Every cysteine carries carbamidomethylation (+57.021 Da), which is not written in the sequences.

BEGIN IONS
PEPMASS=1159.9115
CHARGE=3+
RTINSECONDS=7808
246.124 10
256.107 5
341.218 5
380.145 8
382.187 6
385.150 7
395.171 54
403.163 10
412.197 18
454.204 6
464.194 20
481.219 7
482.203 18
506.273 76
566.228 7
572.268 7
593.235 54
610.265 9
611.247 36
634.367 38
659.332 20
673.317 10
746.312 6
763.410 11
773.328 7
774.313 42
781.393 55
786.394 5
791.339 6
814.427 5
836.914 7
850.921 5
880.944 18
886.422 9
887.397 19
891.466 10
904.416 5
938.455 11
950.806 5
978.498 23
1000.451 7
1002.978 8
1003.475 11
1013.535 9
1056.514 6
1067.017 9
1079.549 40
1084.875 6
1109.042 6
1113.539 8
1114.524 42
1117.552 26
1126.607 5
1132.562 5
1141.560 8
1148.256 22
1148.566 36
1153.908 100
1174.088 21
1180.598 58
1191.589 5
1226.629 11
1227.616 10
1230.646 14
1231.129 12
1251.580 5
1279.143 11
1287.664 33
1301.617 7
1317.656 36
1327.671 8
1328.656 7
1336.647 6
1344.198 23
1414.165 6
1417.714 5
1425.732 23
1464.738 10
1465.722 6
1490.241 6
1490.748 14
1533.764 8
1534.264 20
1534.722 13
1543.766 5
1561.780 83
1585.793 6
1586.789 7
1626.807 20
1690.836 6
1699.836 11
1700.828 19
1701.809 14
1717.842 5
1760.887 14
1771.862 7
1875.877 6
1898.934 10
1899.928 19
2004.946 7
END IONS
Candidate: QPWSEYINLLTKEDAQPFHTTSQEKPAYR (prob. 99%)
Modified residues: none
Elemental formula: C157H233N41O49
Theoretical neutral mass: 3476.7001 Da
Precursor error: +3.6 ppm
Source protein: Mitochondrial ribosomal protein S18 (LtaPh_3623400, A0A640KWC9)
Residues: 26-54
Precursor neutral mass: 3476.713 Da
Order taken from the database: Q1-P2, A15-Q16, P26-R29
Annotated peaks: 341.218 -> internal INL | 380.145 -> internal SEY | 382.187 -> internal PFH | 385.150 -> internal WSE-H2O | 395.171 -> b3-NH3 | 403.163 -> internal WSE | 412.197 -> b3 | 481.219 -> b4-H2O | 482.203 -> b4-NH3 | 506.273 -> y4 | 566.228 -> internal WSEY | 610.265 -> b5-H2O | 611.247 -> b5-NH3 | 634.367 -> y5 | 659.332 -> y11++ | 763.410 -> y6 | 773.328 -> b6-H2O | 774.313 -> b6-NH3 | 781.393 -> y13++ | 791.339 -> b6 | 836.914 -> y14-NH3++ | 850.921 -> b14-NH3++ | 880.944 -> y15++ | 886.422 -> b7-H2O | 887.397 -> b7-NH3 | 891.466 -> y7 | 904.416 -> b7 | 938.455 -> y16++ | 978.498 -> y8 | 1000.451 -> b8-H2O | 1002.978 -> y17++ | 1003.475 -> y17++ iso1 | 1067.017 -> y18++ | 1079.549 -> y9 | 1084.875 -> y27+++ | 1109.042 -> y19-NH3++ | 1113.539 -> b9-H2O | 1114.524 -> b9-NH3 | 1117.552 -> y19++ | 1153.908 -> parent-H2O+++ | 1174.088 -> y20++ | 1180.598 -> y10 | 1191.589 -> b20-NH3++ | 1226.629 -> b10-H2O | 1227.616 -> b10-NH3 | 1230.646 -> y21++ | 1279.143 -> y22-NH3++ | 1287.664 -> y22++ | 1317.656 -> y11 | 1327.671 -> b11-H2O | 1328.656 -> b11-NH3 | 1344.198 -> y23++ | 1414.165 -> b24-NH3++ | 1425.732 -> y24++ | 1464.738 -> y12 | 1490.241 -> y25++ | 1490.748 -> y25++ iso1 | 1533.764 -> y26++ | 1534.264 -> y26++ iso1 | 1543.766 -> y13-H2O | 1561.780 -> y13 | 1585.793 -> b13-NH3 | 1586.789 -> b13-NH3 iso1 | 1626.807 -> y27++ | 1699.836 -> b14-H2O | 1700.828 -> b14-NH3 | 1717.842 -> b14 | 1760.887 -> y15 | 1771.862 -> b15-NH3 | 1898.934 -> b16-H2O | 1899.928 -> b16-NH3 | 2004.946 -> y17

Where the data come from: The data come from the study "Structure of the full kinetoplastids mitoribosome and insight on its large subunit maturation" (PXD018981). The study covers Leishmania tarentolae and Trypanosoma cruzi cruzi. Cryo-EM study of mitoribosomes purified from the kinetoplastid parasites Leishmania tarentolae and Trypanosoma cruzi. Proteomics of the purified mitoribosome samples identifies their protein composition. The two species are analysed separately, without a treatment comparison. Digest: trypsin. Instrument: Q Exactive; fragmentation: HCD.